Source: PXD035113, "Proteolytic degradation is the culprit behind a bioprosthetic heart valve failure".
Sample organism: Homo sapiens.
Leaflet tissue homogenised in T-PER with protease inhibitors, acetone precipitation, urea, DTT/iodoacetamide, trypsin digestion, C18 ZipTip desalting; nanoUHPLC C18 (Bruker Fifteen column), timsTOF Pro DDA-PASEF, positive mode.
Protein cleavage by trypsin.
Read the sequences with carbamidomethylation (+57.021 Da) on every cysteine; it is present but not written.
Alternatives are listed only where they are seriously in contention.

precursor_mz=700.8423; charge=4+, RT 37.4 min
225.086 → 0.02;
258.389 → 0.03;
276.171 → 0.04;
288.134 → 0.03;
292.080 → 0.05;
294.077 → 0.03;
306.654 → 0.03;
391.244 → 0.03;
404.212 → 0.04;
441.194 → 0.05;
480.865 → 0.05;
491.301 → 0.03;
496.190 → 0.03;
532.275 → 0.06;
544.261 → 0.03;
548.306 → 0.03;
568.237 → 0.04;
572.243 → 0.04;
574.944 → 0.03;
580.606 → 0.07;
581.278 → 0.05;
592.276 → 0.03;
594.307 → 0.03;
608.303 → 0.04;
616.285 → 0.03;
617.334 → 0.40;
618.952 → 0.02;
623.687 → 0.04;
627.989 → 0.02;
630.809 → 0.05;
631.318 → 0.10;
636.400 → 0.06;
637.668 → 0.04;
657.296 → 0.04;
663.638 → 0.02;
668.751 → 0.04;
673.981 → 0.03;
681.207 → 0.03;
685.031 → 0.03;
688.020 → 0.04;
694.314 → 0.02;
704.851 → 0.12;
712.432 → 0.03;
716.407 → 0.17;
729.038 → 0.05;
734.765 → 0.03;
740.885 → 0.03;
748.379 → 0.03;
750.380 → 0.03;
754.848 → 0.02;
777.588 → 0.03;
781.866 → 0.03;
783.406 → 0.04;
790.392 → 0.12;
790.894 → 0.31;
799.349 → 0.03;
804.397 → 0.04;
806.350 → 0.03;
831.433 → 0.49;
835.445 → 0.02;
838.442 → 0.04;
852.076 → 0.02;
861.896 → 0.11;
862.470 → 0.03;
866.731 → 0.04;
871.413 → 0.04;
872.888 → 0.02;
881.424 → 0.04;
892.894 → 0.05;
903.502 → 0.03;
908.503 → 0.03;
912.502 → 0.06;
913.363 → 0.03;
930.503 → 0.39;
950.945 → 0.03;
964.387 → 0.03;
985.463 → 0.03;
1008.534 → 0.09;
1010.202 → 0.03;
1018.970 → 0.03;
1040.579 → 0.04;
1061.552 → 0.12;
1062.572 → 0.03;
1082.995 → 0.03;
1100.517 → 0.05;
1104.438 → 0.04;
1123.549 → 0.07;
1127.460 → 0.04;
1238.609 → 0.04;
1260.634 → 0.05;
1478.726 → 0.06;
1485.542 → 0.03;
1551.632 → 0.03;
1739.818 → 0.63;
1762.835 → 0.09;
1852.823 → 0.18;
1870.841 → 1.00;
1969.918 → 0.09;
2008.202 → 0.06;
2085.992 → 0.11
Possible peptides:
1. LVRPEVDVMCTAFHDNEETFLKK and a sodium ion in place of a proton (+21.982 Da), position not fixed by the fragments | high
Protein match: Albumin (ALB, P02768)
Protein positions: 139-161
Precursor neutral mass: 2799.340 Da
Peak assignments: 1870.841 (y15), 1739.818 (y14), 831.433 (b7), 617.334 (b5), 930.503 (b8), 1852.823 (y15-H2O), 716.407 (b6), 790.392 (y13++), 1061.552 (b9), 861.896 (y14-NH3++), 1969.918 (y16), 1008.534 (y8), 580.606 (y14+++), 1123.549 (y9), 1478.726 (y12), 636.400 (y5), 912.502 (b8-H2O), 1260.634 (y10), 630.809 (y10++), 292.080 (internal MC), 781.866 (y13-NH3++), 985.463 (y16++)